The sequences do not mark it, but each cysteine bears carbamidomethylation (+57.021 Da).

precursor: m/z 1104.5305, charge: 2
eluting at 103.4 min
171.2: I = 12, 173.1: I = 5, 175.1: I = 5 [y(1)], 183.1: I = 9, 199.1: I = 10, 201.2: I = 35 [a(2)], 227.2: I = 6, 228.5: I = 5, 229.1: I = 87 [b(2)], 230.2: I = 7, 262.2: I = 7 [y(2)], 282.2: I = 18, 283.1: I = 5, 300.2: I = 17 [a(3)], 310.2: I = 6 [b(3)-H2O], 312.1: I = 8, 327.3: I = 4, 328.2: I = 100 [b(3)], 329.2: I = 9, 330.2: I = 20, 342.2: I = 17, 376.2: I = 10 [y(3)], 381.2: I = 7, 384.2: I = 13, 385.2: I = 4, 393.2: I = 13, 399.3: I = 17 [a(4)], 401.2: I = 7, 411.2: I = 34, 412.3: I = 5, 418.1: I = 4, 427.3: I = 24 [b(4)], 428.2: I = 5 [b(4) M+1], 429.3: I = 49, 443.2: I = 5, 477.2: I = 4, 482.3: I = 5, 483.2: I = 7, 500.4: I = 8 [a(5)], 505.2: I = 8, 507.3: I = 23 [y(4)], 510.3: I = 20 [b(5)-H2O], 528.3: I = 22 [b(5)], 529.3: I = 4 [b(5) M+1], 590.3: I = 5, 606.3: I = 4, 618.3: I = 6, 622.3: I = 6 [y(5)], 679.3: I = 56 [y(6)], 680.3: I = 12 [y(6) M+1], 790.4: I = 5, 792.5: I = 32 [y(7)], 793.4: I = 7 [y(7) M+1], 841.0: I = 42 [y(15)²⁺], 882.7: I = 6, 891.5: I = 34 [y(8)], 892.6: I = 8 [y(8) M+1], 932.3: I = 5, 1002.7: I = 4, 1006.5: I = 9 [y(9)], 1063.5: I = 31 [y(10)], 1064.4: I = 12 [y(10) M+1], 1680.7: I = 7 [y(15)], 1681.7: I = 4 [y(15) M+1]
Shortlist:
#1 VEVVTPEDYLGDVIGDMNSR, 0.99
Precursor mass error: +2.2 ppm; Explained intensity: 66%; Cleavages seen: 14 of 19; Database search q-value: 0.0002; Stretches of unproven order: V1-E2, P6-L10

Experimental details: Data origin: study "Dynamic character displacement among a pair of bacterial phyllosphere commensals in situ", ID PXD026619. The study's record names Rhizobium sp. Leaf68 and Sphingomonas sp. Leaf257. For digestion, trypsin was used. The measurements used Orbitrap Fusion as the mass spectrometer and HCD for fragmentation. Fragment m/z values are accurate only to about 0.5.